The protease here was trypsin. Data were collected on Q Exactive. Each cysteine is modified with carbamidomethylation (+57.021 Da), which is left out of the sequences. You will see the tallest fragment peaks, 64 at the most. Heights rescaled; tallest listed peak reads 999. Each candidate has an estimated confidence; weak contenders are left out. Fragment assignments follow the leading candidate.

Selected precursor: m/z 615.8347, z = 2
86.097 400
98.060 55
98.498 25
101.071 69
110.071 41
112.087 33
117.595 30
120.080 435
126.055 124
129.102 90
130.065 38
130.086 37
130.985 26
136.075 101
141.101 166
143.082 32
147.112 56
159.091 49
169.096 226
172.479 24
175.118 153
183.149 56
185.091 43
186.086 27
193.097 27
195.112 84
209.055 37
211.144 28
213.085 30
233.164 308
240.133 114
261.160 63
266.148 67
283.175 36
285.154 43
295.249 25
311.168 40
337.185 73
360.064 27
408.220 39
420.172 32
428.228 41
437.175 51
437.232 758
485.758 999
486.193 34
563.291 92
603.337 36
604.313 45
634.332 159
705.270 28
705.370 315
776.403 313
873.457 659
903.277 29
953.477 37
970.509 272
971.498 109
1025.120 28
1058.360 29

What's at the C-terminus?
Arginine, written R.

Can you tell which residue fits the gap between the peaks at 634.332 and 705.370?
Observed 71.038, residue mass 71.037, matched to alanine (A).

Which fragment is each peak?
175.118 -> y1 | 563.291 -> y5 | 634.332 -> y6 | 705.370 -> y7 | 776.403 -> y8 | 873.457 -> y9 | 437.232 -> y9²⁺ | 970.509 -> y10 | 485.758 -> y10²⁺ | 261.160 -> b2 | 428.228 -> y9-H2O²⁺ | 953.477 -> y10-NH3 | 233.164 -> a2 | 141.101 -> int(PA-CO) | 143.082 -> int(AA) | 169.096 -> int(PA) | 183.149 -> int(LP-CO) | 195.112 -> int(PP) | 211.144 -> int(LP) | 240.133 -> int(PAA) | 266.148 -> int(PPA) | 311.168 -> int(PAAA) | 337.185 -> int(PPAA) | 408.220 -> int(PPAAA) | 86.097 -> Imm-L/I | 112.087 -> Imm-R-NH3 | 120.080 -> Imm-F

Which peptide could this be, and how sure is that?
FLPPAAASMGIR
Confidence: high, 99%